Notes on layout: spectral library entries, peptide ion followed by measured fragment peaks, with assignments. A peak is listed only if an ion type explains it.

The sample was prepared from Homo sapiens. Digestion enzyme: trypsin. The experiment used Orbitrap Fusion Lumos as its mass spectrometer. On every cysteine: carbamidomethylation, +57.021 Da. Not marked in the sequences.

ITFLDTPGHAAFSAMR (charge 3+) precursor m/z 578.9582
175.118 ... 20 <y1>
187.144 ... 70 <a2>
197.128 ... 22 <b2-H2O>
201.123 ... 39 <int(LD-CO)>
215.139 ... 45 <b2>
217.082 ... 14 <int(DT)>
221.128 ... 29 <int(TF-CO)>
229.118 ... 31 <int(LD)>
233.165 ... 38 <int(FL-CO)>
249.123 ... 19 <int(TF)>
261.159 ... 17 <int(FL)>
344.197 ... 22 <b3-H2O>
376.185 ... 17 <int(FLD)>
445.720 ... 24 <y8 2+>
477.234 ... 14 <int(TFLD)>
513.749 ... 8 <y10-H2O 2+>
522.756 ... 71 <y10 2+>
573.282 ... 36 <y11 2+>
611.295 ... 16 <y5>
621.789 ... 19 <y12-H2O 2+>
630.793 ... 18 <y12 2+>
631.297 ... 18 <y12 2+ 13C>
682.335 ... 37 <y6>
687.335 ... 38 <y13 2+>
752.359 ... 10 <y14-NH3 2+>
753.370 ... 51 <y7>
760.869 ... 50 <y14 2+>
802.390 ... 10 <y15-H2O 2+>
811.396 ... 20 <y15 2+>
811.894 ... 23 <y15 2+ 13C>
890.433 ... 11 <y8>
947.456 ... 25 <y9>
1044.505 ... 100 <y10>
1145.559 ... 12 <y11>
1260.575 ... 20 <y12>
P(correct): 99%

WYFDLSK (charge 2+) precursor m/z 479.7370
120.081 ... 20 <immonium F>
129.102 ... 18 <y1-H2O>
130.086 ... 11 <y1-NH3>
136.076 ... 15 <immonium Y>
147.113 ... 20 <y1>
159.092 ... 100 <immonium W>
173.128 ... 3 <int(LS-CO)>
201.123 ... 5 <int(LS)>
216.134 ... 10 <y2-H2O>
234.145 ... 45 <y2>
235.105 ... 3 <int(FD-CO)>
263.104 ... 6 <int(FD)>
283.145 ... 7 <int(YF-CO)>
311.137 ... 5 <int(YF)>
322.155 ... 37 <a2>
329.218 ... 3 <y3-H2O>
347.229 ... 33 <y3>
350.148 ... 3 <b2>
376.190 ... 4 <int(FDL)>
426.166 ... 30 <int(YFD)>
462.256 ... 26 <y4>
471.224 ... 17 <parent-NH3 2+>
591.314 ... 4 <y5-H2O>
609.324 ... 67 <y5>
772.387 ... 81 <y6>
P(correct): 99%

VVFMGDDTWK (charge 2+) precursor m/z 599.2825
120.080 ... 56 <immonium F>
129.102 ... 19 <y1-H2O>
147.112 ... 17 <y1>
159.091 ... 9 <immonium W>
171.149 ... 100 <a2>
199.144 ... 39 <b2>
333.190 ... 12 <y2>
346.213 ... 9 <b3>
434.241 ... 9 <y3>
549.269 ... 12 <y4>
664.294 ... 6 <y5>
721.319 ... 75 <y6>
852.356 ... 46 <y7>
999.423 ... 88 <y8>
1098.489 ... 10 <y9>
P(correct): 99%

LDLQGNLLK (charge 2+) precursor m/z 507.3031
101.071 ... 25 <immonium Q>
129.102 ... 16 <y1-H2O>
130.086 ... 10 <y1-NH3>
147.113 ... 18 <y1>
201.123 ... 100 <a2>
229.118 ... 70 <b2>
260.197 ... 13 <y2>
285.156 ... 20 <int(GNL)>
342.204 ... 9 <b3>
357.178 ... 10 <int(DLQ)>
393.248 ... 9 <y7 2+>
413.212 ... 8 <int(LQGN)>
544.346 ... 86 <y5>
655.380 ... 43 <y6-NH3>
672.404 ... 58 <y6>
785.488 ... 80 <y7>
850.461 ... 64 <b8-NH3>
883.489 ... 11 <y8-NH3>
900.515 ... 89 <y8>
P(correct): 99%

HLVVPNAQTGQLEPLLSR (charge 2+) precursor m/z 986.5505
175.119 ... 3 <y1>
185.164 ... 1 <int(LV-CO)>
211.144 ... 1 <int(PL)>
212.102 ... 2 <int(PN)>
213.159 ... 2 <int(LV)>
223.155 ... 31 <a2>
251.150 ... 56 <b2>
262.150 ... 2 <y2>
283.139 ... 1 <int(PNA)>
322.222 ... 1 <a3>
332.208 ... 31 <b3-H2O>
350.218 ... 43 <b3>
375.235 ... 1 <y3>
411.198 ... 2 <int(PNAQ)>
421.292 ... 7 <a4>
431.274 ... 1 <b4-H2O>
449.287 ... 34 <b4>
568.343 ... 1 <y5-NH3>
585.371 ... 18 <y5>
714.410 ... 4 <y6>
731.418 ... 2 <b7>
762.411 ... 2 <y14 2+>
811.953 ... 2 <y15 2+>
827.487 ... 2 <y7>
859.474 ... 1 <b8>
977.540 ... 2 <parent-H2O 2+>
978.041 ... 3 <parent-NH3 2+>
1012.576 ... 6 <y9>
1113.623 ... 7 <y10>
1241.680 ... 6 <y11>
1312.721 ... 5 <y12>
1387.718 ... 3 <b13>
1426.754 ... 5 <y13>
1506.797 ... 6 <y14-NH3>
1523.813 ... 100 <y14>
1604.863 ... 1 <y15-H2O>
1605.841 ... 1 <y15-NH3>
1622.881 ... 20 <y15>
1704.939 ... 1 <y16-NH3>
1721.949 ... 18 <y16>
1722.952 ... 22 <y16 13C>
1835.030 ... 3 <y17>
P(correct): 99%